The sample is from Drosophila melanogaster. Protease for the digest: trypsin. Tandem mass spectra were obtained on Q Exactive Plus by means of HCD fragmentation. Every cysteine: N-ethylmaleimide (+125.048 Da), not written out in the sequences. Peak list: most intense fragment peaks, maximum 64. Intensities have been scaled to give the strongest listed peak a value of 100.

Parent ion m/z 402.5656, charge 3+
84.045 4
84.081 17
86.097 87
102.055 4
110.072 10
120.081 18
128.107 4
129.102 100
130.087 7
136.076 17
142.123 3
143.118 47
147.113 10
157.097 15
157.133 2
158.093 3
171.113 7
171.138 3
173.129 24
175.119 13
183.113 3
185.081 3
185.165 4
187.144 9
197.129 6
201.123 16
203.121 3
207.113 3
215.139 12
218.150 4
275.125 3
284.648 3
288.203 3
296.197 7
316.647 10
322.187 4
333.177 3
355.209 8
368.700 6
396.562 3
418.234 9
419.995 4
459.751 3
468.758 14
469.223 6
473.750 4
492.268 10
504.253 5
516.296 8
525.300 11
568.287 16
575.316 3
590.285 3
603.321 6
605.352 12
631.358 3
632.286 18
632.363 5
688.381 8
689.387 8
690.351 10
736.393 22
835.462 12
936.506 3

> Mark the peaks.
y1+ 147.113 | y2+ 218.150 | y3+ 355.209 | y4+ 492.268 | y5+ 605.352 | y6+ 736.393 | y6++ 368.700 | y7+ 835.462 | y7++ 418.234 | y8+ 936.506 | y8++ 468.758 | y9++ 525.300 | b2+ 157.097 | y1-NH3+ 130.087 | y2-NH3+ 201.123 | y8-H2O++ 459.751 | y9-H2O++ 516.296 | a2+ 129.102 | precursor-H2O+++ 396.562 | LT-CO internal 187.144 | LT-H2O internal 197.129 | LT internal 215.139 | HH internal 275.125 | K-NH3 immonium 84.081 | L/I immonium 86.097 | H immonium 110.072

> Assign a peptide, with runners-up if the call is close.
GVLTVMIHHAK, probability 0.99

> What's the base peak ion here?
The peak at m/z 129.102 is assigned to a2+, which represents the first 2 residues (GV), charge 1+, minus CO.

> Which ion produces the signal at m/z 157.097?
m/z 157.097: b2+, the first 2 residues (GV), charge 1+.

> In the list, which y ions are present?
y1, y2, y3, y4, y5, y6, y7, y8 and y9.